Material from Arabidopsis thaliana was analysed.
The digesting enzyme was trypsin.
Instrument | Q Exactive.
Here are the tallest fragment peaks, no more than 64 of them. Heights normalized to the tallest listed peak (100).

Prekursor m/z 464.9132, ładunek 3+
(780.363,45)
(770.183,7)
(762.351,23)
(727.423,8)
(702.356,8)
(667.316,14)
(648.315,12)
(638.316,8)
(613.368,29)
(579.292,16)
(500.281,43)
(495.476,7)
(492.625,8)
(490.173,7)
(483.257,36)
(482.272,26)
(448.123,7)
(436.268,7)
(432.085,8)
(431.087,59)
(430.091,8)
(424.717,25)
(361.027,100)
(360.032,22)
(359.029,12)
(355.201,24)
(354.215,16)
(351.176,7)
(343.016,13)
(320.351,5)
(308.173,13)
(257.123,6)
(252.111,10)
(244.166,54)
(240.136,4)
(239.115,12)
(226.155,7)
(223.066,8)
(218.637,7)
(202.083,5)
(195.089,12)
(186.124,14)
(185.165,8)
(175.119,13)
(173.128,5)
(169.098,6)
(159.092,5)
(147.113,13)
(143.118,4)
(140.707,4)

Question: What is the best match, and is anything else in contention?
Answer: LGHGVDSNIQQPK - firm

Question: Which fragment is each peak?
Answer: 143.118 a(2); 147.113 y(1); 226.155 y(2)-H2O; 244.166 y(2); 252.111 int(GHG); 308.173 b(3); 351.176 int(GHGV); 354.215 y(3)-H2O; 355.201 y(3)-NH3; 482.272 y(4)-H2O; 483.257 y(4)-NH3; 500.281 y(4); 579.292 b(6); 613.368 y(5); 648.315 b(7)-H2O; 762.351 b(8)-H2O; 780.363 b(8)

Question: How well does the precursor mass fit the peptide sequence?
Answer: The calculated m/z comes out at 464.9125, for an error of +1.5 ppm.

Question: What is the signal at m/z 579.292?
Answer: m/z 579.292, ion b(6), the first 6 residues (LGHGVD), charge 1+.